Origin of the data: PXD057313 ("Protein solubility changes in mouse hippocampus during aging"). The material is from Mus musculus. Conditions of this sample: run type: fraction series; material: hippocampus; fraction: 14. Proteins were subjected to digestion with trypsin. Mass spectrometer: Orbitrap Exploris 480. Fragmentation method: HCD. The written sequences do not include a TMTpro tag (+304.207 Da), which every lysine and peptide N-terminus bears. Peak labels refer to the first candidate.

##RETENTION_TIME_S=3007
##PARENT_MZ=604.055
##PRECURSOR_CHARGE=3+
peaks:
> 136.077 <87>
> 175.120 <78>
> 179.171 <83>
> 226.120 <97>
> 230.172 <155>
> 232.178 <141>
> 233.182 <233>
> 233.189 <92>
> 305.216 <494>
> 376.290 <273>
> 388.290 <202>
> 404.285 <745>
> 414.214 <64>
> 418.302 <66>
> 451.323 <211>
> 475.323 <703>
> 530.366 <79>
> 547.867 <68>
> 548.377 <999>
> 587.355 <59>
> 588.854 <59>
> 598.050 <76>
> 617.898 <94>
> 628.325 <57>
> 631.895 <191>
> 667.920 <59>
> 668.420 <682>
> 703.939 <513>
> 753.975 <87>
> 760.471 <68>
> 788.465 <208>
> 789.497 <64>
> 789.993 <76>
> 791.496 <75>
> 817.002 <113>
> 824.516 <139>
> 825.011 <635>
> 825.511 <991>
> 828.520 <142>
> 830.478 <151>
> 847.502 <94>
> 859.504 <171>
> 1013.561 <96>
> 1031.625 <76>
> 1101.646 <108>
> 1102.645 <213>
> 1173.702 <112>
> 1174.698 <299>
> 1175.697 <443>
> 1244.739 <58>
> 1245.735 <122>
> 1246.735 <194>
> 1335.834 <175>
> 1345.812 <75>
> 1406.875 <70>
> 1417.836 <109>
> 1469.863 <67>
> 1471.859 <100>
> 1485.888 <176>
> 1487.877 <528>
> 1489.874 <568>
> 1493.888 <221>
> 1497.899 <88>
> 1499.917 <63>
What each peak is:
451.323: y1 +K
548.377: y2 +P
547.867: y4^2+ +NK
1335.834: y7 +PGS
668.420: y7^2+
1406.875: y8 +A
703.939: y8^2+
404.285: b1 +V
475.323: b2 +A
830.478: b6
631.895: b7^2+ +K
530.366: y2-18
376.290: a1
598.050: parent-18^3+
226.120: APG internal
788.465: PGSNK internal
305.216: cleaved tag
Call: VAPGSNKPK
Confidence: near certain, 99%
Monoisotopic mass: 1809.1294 Da; Backbone bonds with an ion: 6 of 8; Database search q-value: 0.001; Observed mass: 1809.143 Da; Order not fixed by the main ion series: P3-S5